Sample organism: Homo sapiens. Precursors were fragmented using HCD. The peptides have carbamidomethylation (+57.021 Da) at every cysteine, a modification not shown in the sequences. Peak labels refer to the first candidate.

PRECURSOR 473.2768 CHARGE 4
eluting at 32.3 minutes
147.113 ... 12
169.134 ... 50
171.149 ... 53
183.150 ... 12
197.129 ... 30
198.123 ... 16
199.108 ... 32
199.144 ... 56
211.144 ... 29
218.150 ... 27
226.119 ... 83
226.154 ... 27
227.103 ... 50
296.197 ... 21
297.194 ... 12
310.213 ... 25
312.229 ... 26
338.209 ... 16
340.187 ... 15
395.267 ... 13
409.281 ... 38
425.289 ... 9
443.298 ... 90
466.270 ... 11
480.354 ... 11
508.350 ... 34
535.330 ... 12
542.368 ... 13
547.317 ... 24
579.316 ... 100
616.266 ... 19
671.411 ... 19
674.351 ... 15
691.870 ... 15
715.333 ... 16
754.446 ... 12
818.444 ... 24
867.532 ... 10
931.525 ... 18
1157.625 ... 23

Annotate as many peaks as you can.
147.113 → y1
169.134 → PV-CO internal
171.149 → a2
183.150 → LP-CO internal
197.129 → PV internal
198.123 → PQ-CO internal
199.108 → PE-CO internal
199.144 → b2
211.144 → LP internal
218.150 → y2
226.119 → PQ internal
226.154 → PK internal
227.103 → PE internal
297.194 → PKA internal
310.213 → VLP internal
312.229 → b3
340.187 → PEI internal
409.281 → b4
425.289 → y4-H2O
443.298 → y4
466.270 → y8^2
480.354 → a5
508.350 → b5
542.368 → y5
547.317 → y10-CH4SO^2
579.316 → y10^2
616.266 → PEIM[Oxidation]E internal
671.411 → y6
691.870 → y12^2
715.333 → PEIM[Oxidation]EV internal
754.446 → y7-CH4SO
818.444 → y7
867.532 → y8-CH4SO
931.525 → y8
1157.625 → y10

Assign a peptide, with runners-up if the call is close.
VVLPVPQPEIM[Oxidation]EVPKAK, near certain

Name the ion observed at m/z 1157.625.
m/z: 1157.625 | Ion: y10 | Description: the last 10 residues (PEIMEVPKAK), charge 1+

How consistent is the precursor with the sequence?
+4.5 ppm, based on a calculated m/z of 473.2747.